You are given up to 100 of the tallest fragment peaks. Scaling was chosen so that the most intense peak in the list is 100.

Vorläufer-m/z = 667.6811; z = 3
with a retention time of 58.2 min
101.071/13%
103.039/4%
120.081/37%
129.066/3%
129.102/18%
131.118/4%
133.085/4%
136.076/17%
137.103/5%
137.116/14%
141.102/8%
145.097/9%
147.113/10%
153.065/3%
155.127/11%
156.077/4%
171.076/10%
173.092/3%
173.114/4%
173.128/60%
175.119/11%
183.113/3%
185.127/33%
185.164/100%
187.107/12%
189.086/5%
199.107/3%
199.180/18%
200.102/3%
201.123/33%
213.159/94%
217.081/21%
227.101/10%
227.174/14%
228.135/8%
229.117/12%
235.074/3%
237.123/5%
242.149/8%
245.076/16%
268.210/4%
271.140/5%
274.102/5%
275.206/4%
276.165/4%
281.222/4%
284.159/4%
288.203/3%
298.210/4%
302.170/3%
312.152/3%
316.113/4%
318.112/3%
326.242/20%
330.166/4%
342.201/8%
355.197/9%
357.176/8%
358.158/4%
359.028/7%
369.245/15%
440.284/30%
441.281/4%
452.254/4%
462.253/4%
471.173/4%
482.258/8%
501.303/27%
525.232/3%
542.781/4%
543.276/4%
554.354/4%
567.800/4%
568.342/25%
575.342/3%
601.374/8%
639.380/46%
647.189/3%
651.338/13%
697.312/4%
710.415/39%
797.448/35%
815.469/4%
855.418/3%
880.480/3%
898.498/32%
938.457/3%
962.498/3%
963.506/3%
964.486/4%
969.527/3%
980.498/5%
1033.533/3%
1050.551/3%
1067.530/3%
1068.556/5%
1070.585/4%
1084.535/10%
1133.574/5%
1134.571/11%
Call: IVILDEADSM[Oxidation]TSAAQAALR[Label:13C(6)15N(4)] (near certain)
Modifications: oxidation on M10 and a heavy SILAC label on R19; Chemical formula: C77[13C]6H143N19[15N]4O31S; Calculated monoisotopic mass: 2000.0124 Da; Precursor mass error: +4.5 ppm; Explained intensity: 57%; Cleavages seen: 12 of 18; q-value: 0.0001; Protein's organism: Homo sapiens; Neutral mass: 2000.021 Da
Annotated peaks: {"185.164": "a2", "213.159": "b2", "639.380": "y6", "710.415": "y7", "797.448": "y8", "185.127": "y1", "201.123": "LD-28 internal", "898.498": "y9", "440.284": "y4", "568.342": "y5", "217.081": "DE-28 internal", "326.242": "b3", "199.180": "IL-28 internal", "245.076": "DE internal", "369.245": "y3", "227.174": "IL internal", "101.071": "immonium Q", "229.117": "LD internal", "171.076": "TS-18 internal", "342.201": "ILD internal", "189.086": "TS internal", "271.140": "AAQ internal", "274.102": "ADS internal", "298.210": "y2", "276.165": "y5-17^2+", "358.158": "LDE internal", "316.113": "DEA internal", "554.354": "b5", "200.102": "AQ internal", "880.480": "y9-18", "235.074": "SM[Oxidation] internal"}

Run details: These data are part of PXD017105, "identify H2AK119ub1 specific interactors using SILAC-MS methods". Biological source: Homo sapiens. Conditions of this sample: strain: HEK293T; material: nuclear extract pull-down; extract: mononucleosome pull-down, in-gel digest; bait: H2AK119ub1 mononucleosome and unmodified H2A mononucleosome mixed. The sample was digested using trypsin. Mass spectrometer Q Exactive, fragmentation HCD.